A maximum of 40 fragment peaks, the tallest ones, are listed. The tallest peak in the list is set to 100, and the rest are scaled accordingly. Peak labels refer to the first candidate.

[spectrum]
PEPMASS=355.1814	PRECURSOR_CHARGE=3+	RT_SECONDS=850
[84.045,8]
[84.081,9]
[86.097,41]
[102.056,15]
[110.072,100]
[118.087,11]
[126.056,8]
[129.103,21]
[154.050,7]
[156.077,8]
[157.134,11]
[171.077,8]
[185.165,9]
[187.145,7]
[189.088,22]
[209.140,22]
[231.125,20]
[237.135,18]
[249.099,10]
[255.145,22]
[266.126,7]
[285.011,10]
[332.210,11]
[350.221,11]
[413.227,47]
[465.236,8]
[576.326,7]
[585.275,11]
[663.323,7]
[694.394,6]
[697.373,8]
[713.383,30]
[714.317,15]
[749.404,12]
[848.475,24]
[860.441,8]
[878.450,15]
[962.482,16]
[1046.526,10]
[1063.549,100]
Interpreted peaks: Imm-H at 110.072 | y3 at 413.227 | Imm-L/I at 86.097 | a2 at 209.140 | b2 at 237.135 | y6 at 714.317 | y1-18 at 102.056 | y5 at 585.275 | b3-18 at 332.210 | b3 at 350.221 | Imm-E-18 at 84.045
Proposed sequence: HVIEGDHRT - 0.99
PTMs: none
Calculated mass: 1062.5207 Da
Precursor mass error: +1.6 ppm
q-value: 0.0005
From protein: Fatty acid synthase (FASN, P49327)
Species: Homo sapiens
Order taken from the database: H1-V2, G5-D6, H7-T9

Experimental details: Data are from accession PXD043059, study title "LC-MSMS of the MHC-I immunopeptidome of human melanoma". The sample under study is from Homo sapiens. The sample: extract: MHC class I immunoprecipitated peptides. Prep note: protease digestion skipped. Acquired on orbitrap.